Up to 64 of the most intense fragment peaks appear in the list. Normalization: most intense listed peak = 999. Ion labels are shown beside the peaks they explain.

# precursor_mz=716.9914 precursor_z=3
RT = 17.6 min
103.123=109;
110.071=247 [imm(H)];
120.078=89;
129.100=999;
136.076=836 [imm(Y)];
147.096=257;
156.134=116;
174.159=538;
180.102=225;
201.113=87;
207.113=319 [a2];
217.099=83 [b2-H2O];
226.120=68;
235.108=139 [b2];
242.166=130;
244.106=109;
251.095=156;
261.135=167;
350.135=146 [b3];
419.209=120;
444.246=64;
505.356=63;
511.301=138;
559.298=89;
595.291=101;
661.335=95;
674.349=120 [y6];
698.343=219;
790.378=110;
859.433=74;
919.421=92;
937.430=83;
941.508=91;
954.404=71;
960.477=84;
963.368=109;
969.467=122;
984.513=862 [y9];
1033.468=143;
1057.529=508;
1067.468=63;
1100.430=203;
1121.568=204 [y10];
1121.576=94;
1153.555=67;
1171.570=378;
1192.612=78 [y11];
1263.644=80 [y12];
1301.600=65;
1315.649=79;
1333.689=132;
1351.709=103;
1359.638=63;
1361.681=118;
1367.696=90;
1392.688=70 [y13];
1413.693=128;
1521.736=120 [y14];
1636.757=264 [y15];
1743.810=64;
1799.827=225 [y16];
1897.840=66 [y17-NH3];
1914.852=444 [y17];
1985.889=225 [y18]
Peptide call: YADYDEEAAHPNVAAEVER
Match confidence: 90%
Mods: none; Formula: C92H133N25O35; Monoisotopic mass: 2147.9396 Da; Mass error: +5.9 ppm; Backbone bonds with an ion: 11 of 18; Measured neutral mass: 2147.952 Da; Order taken from the database: P11-V13, A14-R19

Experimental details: For digestion, trypsin was used.